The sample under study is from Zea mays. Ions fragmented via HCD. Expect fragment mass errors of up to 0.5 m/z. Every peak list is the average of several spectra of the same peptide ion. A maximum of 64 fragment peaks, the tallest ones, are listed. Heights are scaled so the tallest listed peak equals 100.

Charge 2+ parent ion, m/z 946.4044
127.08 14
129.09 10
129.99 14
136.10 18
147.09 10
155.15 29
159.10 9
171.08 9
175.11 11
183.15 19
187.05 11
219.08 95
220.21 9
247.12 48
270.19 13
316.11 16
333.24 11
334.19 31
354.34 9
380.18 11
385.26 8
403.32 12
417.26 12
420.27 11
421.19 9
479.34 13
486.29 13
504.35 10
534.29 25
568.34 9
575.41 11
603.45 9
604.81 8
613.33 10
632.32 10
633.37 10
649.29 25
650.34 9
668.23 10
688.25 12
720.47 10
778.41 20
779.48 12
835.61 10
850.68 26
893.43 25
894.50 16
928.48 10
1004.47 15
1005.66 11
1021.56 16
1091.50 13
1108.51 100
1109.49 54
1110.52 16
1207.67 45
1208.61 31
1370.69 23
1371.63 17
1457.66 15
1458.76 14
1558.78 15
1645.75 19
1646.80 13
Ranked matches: {"M(ox)VSTSYVSQDEDNSWK": "99%"}
Modifications: oxidation on M1 | Share of listed intensity explained: 72% | Bonds covered: 14 of 15 | Order not fixed by the main ion series: M1-V2
Matched peaks: y1-H2O at 129.09; imm(Y) at 136.10; y1 at 147.09; imm(W) at 159.10; a2 at 219.08; b2 at 247.12; b3-H2O at 316.11; y2 at 333.24; b3 at 334.19; y3-NH3 at 403.32; b4-H2O at 417.26; y3 at 420.27; b5-H2O at 504.35; y4 at 534.29; y5-NH3 at 632.32; y5 at 649.29; y5 M+1 at 650.34; y12-H2O 2+ at 720.47; y6 at 778.41; y6 M+1 at 779.48; y7 at 893.43; y7 M+1 at 894.50; y8-NH3 at 1004.47; y8-NH3 M+1 at 1005.66; y8 at 1021.56; y9-NH3 at 1091.50; y9 at 1108.51; y9 M+1 at 1109.49; y10 at 1207.67; y10 M+1 at 1208.61; y11 at 1370.69; y11 M+1 at 1371.63; y12 at 1457.66; y12 M+1 at 1458.76; y13 at 1558.78; y14 at 1645.75; y14 M+1 at 1646.80